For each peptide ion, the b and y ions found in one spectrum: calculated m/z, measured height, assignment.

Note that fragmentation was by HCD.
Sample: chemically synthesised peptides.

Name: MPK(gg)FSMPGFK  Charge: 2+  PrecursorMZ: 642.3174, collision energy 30
147.113 = 11 "y1"
294.181 = 3 "y2"
351.203 = 3 "y3"
448.255 = 27 "y4"
471.238 = 16 "b3"
528.271 = 9 "y8²⁺"
576.797 = 100 "y9²⁺"
579.296 = 4 "y5"
618.307 = 6 "b4"
666.328 = 11 "y6"
705.339 = 5 "b5"
813.396 = 21 "y7"
836.379 = 6 "b6"
990.454 = 3 "b8"
1055.534 = 12 "y8"
1137.522 = 3 "b9"
1152.587 = 10 "y9"

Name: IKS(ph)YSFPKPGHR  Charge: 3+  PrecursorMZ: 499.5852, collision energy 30
175.119 = 18 "y1"
233.630 = 20 "y4²⁺"
242.186 = 13 "b2"
346.204 = 8 "y6²⁺"
369.199 = 8 "y3"
419.738 = 5 "y7²⁺"
463.254 = 9 "y8²⁺"
466.252 = 100 "y4"
544.785 = 6 "y9²⁺"
593.289 = 5 "b10²⁺"
594.347 = 6 "y5"
628.285 = 17 "y10²⁺"
691.400 = 30 "y6"
692.332 = 7 "y11²⁺"
806.348 = 8 "b6"
838.468 = 5 "y7"

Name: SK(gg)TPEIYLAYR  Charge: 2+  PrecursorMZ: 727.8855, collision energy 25
175.119 = 6 "y1"
330.177 = 34 "b2"
338.182 = 4 "y2"
409.219 = 5 "y3"
431.225 = 59 "b3"
512.777 = 3 "y8²⁺"
522.303 = 4 "y4"
563.301 = 5 "y9²⁺"
657.320 = 1 "b5"
684.370 = 3 "y10²⁺"
685.367 = 11 "y5"
770.404 = 4 "b6"
798.451 = 5 "y6"
927.493 = 3 "y7"
933.468 = 2 "b7"
1024.546 = 100 "y8"
1046.552 = 2 "b8"
1117.589 = 2 "b9"
1125.594 = 57 "y9"
1280.652 = 1 "b10"

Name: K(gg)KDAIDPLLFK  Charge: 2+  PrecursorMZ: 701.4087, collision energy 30
147.113 = 33 "y1"
294.181 = 56 "y2"
371.240 = 33 "b2"
407.265 = 20 "y3"
441.738 = 14 "b7²⁺"
486.267 = 6 "b3"
498.280 = 33 "b8²⁺"
554.822 = 7 "b9²⁺"
617.402 = 100 "y5"
670.388 = 17 "b5"
732.429 = 7 "y6"
785.415 = 68 "b6"
845.513 = 9 "y7"
916.550 = 9 "y8"
995.552 = 21 "b8"
1031.577 = 46 "y9"
1108.636 = 37 "b9"
1159.672 = 11 "y10"
1255.704 = 9 "b10"

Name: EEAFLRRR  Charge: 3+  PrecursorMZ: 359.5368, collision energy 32
166.114 = 2 "y2²⁺"
175.119 = 66 "y1"
259.092 = 4 "b2"
300.706 = 22 "y4²⁺"
331.220 = 8 "y2"
374.240 = 34 "y5²⁺"
409.759 = 100 "y6²⁺"
451.746 = 34 "b7²⁺"
474.280 = 32 "y7²⁺"

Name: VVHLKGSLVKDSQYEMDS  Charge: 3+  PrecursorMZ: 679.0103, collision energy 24
106.050 = 16 "y1"
199.144 = 3 "b2"
221.077 = 47 "y2"
336.203 = 11 "b3"
352.117 = 18 "y3"
417.763 = 3 "b8²⁺"
449.287 = 5 "b4"
467.298 = 5 "b9²⁺"
481.160 = 3 "y4"
588.859 = 5 "b11²⁺"
644.223 = 3 "y5"
696.404 = 24 "b13²⁺"
777.936 = 34 "b14²⁺"
842.457 = 100 "b15²⁺"
907.977 = 53 "b16²⁺"
918.943 = 8 "y16²⁺"
933.588 = 11 "b9"
965.491 = 32 "b17²⁺"

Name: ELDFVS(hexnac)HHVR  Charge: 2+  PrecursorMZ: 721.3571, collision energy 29
175.119 = 50 "y1"
243.134 = 35 "b2"
274.187 = 31 "y2"
358.161 = 48 "b3"
411.246 = 100 "y3"
505.229 = 34 "b4"
548.305 = 34 "y4"
838.417 = 31 "y5"
1199.580 = 29 "y8"

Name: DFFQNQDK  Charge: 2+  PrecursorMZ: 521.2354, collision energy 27
147.113 = 4 "y1"
262.140 = 8 "y2"
263.103 = 43 "b2"
390.188 = 39 "y6²⁺"
410.171 = 6 "b3"
463.722 = 6 "y7²⁺"
504.241 = 32 "y4"
632.300 = 39 "y5"
779.368 = 100 "y6"

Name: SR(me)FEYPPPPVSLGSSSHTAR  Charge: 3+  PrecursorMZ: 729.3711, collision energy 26
397.695 = 100 "b6²⁺"
446.222 = 80 "b7²⁺"
458.236 = 8 "y9²⁺"
494.748 = 60 "b8²⁺"
501.752 = 9 "y10²⁺"
534.267 = 6 "b4"
543.274 = 29 "b9²⁺"
571.295 = 6 "y5"
592.809 = 24 "b10²⁺"
636.325 = 30 "b11²⁺"
648.339 = 20 "y13²⁺"
658.327 = 8 "y6"
696.865 = 20 "y14²⁺"
697.330 = 71 "b5"
721.377 = 6 "b13²⁺"
745.392 = 51 "y15²⁺"
794.383 = 18 "b6"
802.380 = 64 "y8"
891.436 = 17 "b7"
915.464 = 18 "y9"
1002.496 = 36 "y10"
1101.565 = 11 "y11"
1184.610 = 9 "b10"
1198.617 = 43 "y12"
1295.670 = 26 "y13"
1392.723 = 8 "y14"

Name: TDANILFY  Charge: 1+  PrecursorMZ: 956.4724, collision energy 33
182.081 = 2 "y1"
217.082 = 26 "b2"
288.119 = 27 "b3"
329.150 = 9 "y2"
402.162 = 100 "b4"
515.246 = 86 "b5"
628.330 = 16 "b6"
775.398 = 5 "b7"